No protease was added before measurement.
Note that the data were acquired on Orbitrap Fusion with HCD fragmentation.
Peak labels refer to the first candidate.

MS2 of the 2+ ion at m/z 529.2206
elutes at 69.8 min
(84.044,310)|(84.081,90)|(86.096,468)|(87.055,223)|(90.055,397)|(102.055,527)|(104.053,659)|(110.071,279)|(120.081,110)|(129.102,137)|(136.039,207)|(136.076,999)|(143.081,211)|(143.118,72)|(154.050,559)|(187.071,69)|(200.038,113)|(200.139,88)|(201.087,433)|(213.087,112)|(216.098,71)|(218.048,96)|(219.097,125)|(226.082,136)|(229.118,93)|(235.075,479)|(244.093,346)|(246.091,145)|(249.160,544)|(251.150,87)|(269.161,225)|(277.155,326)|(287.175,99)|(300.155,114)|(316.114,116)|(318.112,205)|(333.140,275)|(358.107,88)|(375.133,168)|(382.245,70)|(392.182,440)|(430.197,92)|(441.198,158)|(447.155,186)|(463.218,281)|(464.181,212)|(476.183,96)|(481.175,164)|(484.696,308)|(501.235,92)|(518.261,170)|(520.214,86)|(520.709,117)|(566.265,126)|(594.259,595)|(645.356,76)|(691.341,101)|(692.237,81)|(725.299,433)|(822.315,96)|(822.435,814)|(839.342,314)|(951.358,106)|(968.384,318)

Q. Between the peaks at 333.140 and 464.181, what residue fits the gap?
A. The two peaks differ by 131.041; this matches methionine (M), residue mass 131.040.

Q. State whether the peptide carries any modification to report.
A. No, there is none to report.

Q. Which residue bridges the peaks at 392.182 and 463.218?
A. Gap 71.036: alanine (A), residue mass 71.037.

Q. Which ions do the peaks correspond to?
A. 136.08 = Imm-Y | 104.05 = Imm-M | 594.26 = b5 | 249.16 = a2 | 102.06 = Imm-E | 86.10 = Imm-L/I | 392.18 = b3 | 725.30 = b6 | 201.09 = y2-H2O | 90.06 = y1 | 244.09 = NE internal | 277.16 = b2 | 968.38 = b8 | 839.34 = b7 | 84.04 = Imm-E-H2O | 463.22 = b4 | 333.14 = y3 | 87.06 = Imm-N | 464.18 = y4 | 318.11 = DAM internal | 447.16 = y4-NH3 | 375.13 = MNE internal | 246.09 = MN internal | 226.08 = NE-H2O internal | 566.27 = a5 | 219.10 = y2 | 520.71 = p-NH3²⁺ | 316.11 = y3-NH3 | 300.16 = LDA internal | 951.36 = b8-NH3 | 822.32 = b7-NH3 | 229.12 = LD internal | 520.21 = p-H2O²⁺ | 216.10 = NE-CO internal | 187.07 = DA internal

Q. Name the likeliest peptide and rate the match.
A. YLDAMMNEA (confidence 99%)

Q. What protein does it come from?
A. Myosin regulatory light chain 12A (MYL12A, P19105), residues 68 to 76 (not unique: other genes encoding it, 1).

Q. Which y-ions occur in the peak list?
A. y1, y2, y3 and y4.